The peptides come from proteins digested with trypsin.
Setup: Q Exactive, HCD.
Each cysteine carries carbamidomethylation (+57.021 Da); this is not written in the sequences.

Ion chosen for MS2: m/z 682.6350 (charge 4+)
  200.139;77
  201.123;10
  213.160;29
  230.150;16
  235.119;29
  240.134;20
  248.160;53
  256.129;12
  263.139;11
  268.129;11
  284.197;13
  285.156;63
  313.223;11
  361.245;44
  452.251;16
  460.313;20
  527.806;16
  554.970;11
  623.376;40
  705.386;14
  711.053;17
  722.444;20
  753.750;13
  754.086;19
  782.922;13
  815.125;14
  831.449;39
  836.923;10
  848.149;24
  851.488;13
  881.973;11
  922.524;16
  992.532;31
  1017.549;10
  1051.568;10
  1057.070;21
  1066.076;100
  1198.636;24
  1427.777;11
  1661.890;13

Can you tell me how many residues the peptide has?
The peptide is 25 residues long.

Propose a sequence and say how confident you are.
1. GQVLAKPGTITPHTKFEAEVYVLTK [almost certain]

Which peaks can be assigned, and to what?
y2: 248.160
y3: 361.245
y4: 460.313
y5: 623.376
y6: 722.444
y7: 851.488
y8: 922.524
y9: 1051.568
y10: 1198.636
y12: 1427.777
y13^2+: 782.922
y14: 1661.890
y14^2+: 831.449
y15^2+: 881.973
y18^2+: 1017.549
y19^2+: 1066.076
y19^3+: 711.053
y20^3+: 753.750
y22^3+: 815.125
y23^3+: 848.149
b3: 285.156
y2-18: 230.150
y12-18^2+: 705.386
y19-18^2+: 1057.070
b3-17: 268.129
b5-17: 452.251
internal AK: 200.139
internal VL: 213.160
internal PH: 235.119
internal PGT: 256.129
internal VY: 263.139
internal VLA: 284.197
internal LAK: 313.223
y20^3+ iso1: 754.086

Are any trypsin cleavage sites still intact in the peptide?
1, on the C-terminal side of K15.